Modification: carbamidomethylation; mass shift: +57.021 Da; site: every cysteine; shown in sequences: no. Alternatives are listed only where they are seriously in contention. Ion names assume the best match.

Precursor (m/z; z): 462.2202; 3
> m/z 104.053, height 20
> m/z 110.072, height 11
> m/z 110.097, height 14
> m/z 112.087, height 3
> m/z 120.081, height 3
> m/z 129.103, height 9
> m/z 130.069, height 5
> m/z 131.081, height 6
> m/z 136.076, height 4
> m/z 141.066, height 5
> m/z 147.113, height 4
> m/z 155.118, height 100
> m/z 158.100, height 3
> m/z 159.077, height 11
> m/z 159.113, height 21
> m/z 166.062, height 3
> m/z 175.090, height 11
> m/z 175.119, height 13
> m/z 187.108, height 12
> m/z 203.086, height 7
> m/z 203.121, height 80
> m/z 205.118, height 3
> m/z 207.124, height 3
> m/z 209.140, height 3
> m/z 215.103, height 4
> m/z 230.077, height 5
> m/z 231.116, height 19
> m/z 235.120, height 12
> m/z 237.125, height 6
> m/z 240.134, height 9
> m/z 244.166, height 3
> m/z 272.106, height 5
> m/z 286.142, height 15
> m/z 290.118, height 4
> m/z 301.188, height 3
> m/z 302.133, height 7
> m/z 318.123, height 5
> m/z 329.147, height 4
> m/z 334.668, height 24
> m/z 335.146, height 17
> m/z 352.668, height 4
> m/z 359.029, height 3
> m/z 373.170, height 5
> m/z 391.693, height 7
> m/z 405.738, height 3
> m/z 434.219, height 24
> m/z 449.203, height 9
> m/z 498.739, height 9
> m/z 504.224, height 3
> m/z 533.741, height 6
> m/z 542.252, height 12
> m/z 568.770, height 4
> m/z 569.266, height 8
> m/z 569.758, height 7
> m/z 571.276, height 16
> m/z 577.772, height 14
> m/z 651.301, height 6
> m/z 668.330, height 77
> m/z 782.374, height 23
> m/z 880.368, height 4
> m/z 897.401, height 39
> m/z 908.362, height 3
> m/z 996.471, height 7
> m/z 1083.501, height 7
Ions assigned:
mz,ion
104.053,Imm-M
110.072,Imm-H
112.087,Imm-R-NH3
131.081,AS-CO internal
141.066,AS-H2O internal
159.077,AS internal
159.113,SV-CO internal
175.090,MA-CO internal
175.119,y1
187.108,SV internal
203.086,MA internal
203.121,a2
207.124,PH-CO internal
215.103,VD internal
230.077,DN internal
231.116,b2
235.120,PH internal
272.106,MAS-H2O internal
286.142,y4²⁺
290.118,MAS internal
302.133,SVD internal
318.123,y2-NH3
329.147,VDN internal
334.668,y5²⁺
335.146,y2
373.170,ASVD internal
391.693,y6²⁺
434.219,y3
449.203,y7²⁺
498.739,y8²⁺
533.741,y9-NH3²⁺
542.252,y9²⁺
568.770,y10-H2O²⁺
571.276,y4
577.772,y10²⁺
651.301,y5-NH3
668.330,y5
782.374,y6
880.368,y7-NH3
897.401,y7
996.471,y8
1083.501,y9
Leading candidate: VMASVDNPHVCR
Estimated confidence: 0.99
Intensity explained: 75%
Taxon: Homo sapiens
Observed mass: 1383.639 Da
Residues the ladder does not order: V1-M2

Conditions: Organism of origin: Homo sapiens. Conditions of this sample: material: cells; genotype: EGFR Y998A; extract: EGFR immunoprecipitate; method: AP-MS, Q Exactive. Tandem mass spectra were obtained by HCD.